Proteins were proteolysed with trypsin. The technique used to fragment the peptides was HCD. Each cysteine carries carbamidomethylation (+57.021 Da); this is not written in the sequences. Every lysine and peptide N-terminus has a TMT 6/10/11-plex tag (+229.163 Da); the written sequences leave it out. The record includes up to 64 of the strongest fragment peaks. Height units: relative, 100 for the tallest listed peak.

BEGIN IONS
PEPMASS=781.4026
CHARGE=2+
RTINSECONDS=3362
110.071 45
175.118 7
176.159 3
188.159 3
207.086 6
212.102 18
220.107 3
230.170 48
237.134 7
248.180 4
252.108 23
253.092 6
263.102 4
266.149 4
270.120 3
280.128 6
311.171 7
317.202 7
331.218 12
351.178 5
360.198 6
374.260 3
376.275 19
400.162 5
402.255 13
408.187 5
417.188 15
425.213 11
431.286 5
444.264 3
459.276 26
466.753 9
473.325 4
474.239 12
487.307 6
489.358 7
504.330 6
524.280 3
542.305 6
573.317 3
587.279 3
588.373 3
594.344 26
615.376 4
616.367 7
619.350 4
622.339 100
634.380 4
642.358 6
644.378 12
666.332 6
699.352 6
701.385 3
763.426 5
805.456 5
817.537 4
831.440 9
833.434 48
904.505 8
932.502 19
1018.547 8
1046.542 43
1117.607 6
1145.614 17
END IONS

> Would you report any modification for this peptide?
Modifications to report: none.

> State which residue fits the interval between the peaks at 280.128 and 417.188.
Subtraction gives 137.060, which matches the residue mass of histidine (H) (137.059).

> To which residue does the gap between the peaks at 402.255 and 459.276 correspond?
Difference 57.021, in line with glycine (G) (residue mass 57.021).

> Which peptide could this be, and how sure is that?
- TAGYPNVNVHNF	almost certain, 99%

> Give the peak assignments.
imm(H)	110.071
internal PN	212.102
intact tag	230.170
internal VH	237.134
internal HN	252.108
y2-NH3	263.102
y2	280.128
internal PNV	311.171
b1	331.218
internal NVH	351.178
a2	374.260
y3-NH3	400.162
b2	402.255
y3	417.188
internal PNVN	425.213
b3	459.276
internal PNVNV	524.280
a4	594.344
b4	622.339
b5-H2O	701.385
b6	833.434
a7	904.505
b7	932.502
a8	1018.547
b8	1046.542
b9	1145.614

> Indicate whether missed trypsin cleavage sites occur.
Count: 0.